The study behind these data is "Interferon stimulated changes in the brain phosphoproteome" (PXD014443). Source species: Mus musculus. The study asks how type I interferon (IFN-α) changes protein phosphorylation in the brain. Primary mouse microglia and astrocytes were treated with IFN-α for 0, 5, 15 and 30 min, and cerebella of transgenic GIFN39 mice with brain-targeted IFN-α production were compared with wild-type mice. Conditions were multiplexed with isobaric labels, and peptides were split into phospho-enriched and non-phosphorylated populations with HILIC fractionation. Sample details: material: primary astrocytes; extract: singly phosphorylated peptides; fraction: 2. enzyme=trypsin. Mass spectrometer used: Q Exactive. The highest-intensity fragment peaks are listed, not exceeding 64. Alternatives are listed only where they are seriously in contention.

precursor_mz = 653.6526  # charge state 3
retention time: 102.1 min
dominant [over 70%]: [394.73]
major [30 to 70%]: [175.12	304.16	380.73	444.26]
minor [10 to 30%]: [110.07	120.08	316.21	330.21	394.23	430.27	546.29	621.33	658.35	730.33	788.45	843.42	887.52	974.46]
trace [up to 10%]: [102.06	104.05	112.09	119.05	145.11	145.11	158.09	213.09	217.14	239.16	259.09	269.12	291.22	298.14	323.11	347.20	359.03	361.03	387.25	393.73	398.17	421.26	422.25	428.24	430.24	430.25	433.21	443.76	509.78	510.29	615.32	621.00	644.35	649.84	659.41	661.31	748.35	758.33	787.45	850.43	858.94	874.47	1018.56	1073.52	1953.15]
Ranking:
1. [+144.1021]-NK[+144.1021]QEVMIS[+79.9663]DLEER: high
PTMs: an iTRAQ 4-plex tag on the N-terminus, an iTRAQ 4-plex tag on K2 and phosphorylation on S8
Formula: C73[13C]6H136N21[15N]2O30PS
Bonds covered: 9 of 12
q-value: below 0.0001
Protein match: Myosin-10 (Myh10, Q61879)
Residues: 1030-1042
Protein's organism: Mus musculus
Precursor neutral mass: 1957.936 Da
Stretches of unproven order: N1-Q3, I7-S8
Marked peaks:
* 394.73 = b4++
* 444.26 = b5++
* 175.12 = y1
* 304.16 = y2
* 546.29 = y4
* 974.46 = y8-H3PO4
* 843.42 = y7-H3PO4
* 330.21 = b3++
* 621.33 = precursor-H3PO4+++ isotope
* 788.45 = b4
* 730.33 = y6-H3PO4
* 887.52 = b5
* 658.35 = b9-H3PO4++
* 145.11 = tag ion
* 102.06 = immonium E
* 621.00 = precursor-H3PO4+++
* 112.09 = immonium R-NH3
* 510.29 = b6++ isotope
* 509.78 = b6++
* 1073.52 = y9-H3PO4
* 661.31 = y5
* 433.21 = y3
* 104.05 = immonium M
* 158.09 = y1-NH3
* 1018.56 = b6
* 259.09 = int(EE)
* 659.41 = b3